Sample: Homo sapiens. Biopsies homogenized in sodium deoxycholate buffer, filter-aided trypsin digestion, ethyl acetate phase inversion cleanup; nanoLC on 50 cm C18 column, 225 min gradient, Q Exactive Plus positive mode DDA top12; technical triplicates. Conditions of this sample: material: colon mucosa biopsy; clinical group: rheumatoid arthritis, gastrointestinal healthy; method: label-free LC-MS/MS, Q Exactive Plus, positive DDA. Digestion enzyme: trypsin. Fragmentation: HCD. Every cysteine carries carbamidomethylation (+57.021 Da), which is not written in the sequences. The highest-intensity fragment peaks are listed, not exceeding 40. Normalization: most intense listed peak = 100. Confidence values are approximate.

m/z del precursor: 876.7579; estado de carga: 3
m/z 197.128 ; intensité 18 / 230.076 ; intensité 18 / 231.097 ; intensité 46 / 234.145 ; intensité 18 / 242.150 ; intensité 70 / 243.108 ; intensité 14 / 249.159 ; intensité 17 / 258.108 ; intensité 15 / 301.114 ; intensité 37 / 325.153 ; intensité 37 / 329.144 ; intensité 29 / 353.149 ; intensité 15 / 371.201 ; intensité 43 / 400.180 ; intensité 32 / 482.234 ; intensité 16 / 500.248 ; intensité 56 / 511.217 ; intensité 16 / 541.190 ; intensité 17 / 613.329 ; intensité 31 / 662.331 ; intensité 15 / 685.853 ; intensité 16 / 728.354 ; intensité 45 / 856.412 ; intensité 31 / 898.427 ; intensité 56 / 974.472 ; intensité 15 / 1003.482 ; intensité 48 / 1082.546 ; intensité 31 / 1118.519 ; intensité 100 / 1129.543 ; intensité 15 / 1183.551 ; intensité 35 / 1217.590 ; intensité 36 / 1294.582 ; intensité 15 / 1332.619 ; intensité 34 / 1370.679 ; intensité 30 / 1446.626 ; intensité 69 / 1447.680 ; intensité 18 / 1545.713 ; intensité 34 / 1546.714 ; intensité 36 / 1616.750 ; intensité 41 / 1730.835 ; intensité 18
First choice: AGLQEGDQVLAVNDVDFQDIEHSK via the M+1 peak
Match confidence: 0.90
Intensity explained: 73%; Protein: PDZ domain-containing protein 11 (PDZD11, Q5EBL8); Position in protein: 86-109; Residues whose order the peaks leave open: A1-L3, E5-V9, S23-K24
Annotated peaks:
m/z 197.128 ; intensité 18 <unknown> / 230.076 ; intensité 18 <int ND> / 231.097 ; intensité 46 <unknown> / 234.145 ; intensité 18 <y2> / 242.150 ; intensité 70 <b3> / 243.108 ; intensité 14 <unknown> / 249.159 ; intensité 17 <unknown> / 258.108 ; intensité 15 <int QE> / 301.114 ; intensité 37 <int GDQ> / 325.153 ; intensité 37 <unknown> / 329.144 ; intensité 29 <int VND> / 353.149 ; intensité 15 <unknown> / 371.201 ; intensité 43 <y3> / 400.180 ; intensité 32 <int GDQV> / 482.234 ; intensité 16 <b5-NH3> / 500.248 ; intensité 56 <y4> / 511.217 ; intensité 16 <unknown> / 541.190 ; intensité 17 <unknown> / 613.329 ; intensité 31 <y5> / 662.331 ; intensité 15 <unknown> / 685.853 ; intensité 16 <unknown> / 728.354 ; intensité 45 <y6> / 856.412 ; intensité 31 <y7> / 898.427 ; intensité 56 <b9> / 974.472 ; intensité 15 <unknown> / 1003.482 ; intensité 48 <y8> / 1082.546 ; intensité 31 <b11> / 1118.519 ; intensité 100 <y9> / 1129.543 ; intensité 15 <y20++> / 1183.551 ; intensité 35 <unknown> / 1217.590 ; intensité 36 <y10> / 1294.582 ; intensité 15 <unknown> / 1332.619 ; intensité 34 <y11> / 1370.679 ; intensité 30 <unknown> / 1446.626 ; intensité 69 <y12> / 1447.680 ; intensité 18 <unknown> / 1545.713 ; intensité 34 <y13> / 1546.714 ; intensité 36 <y13 iso1> / 1616.750 ; intensité 41 <y14> / 1730.835 ; intensité 18 <unknown>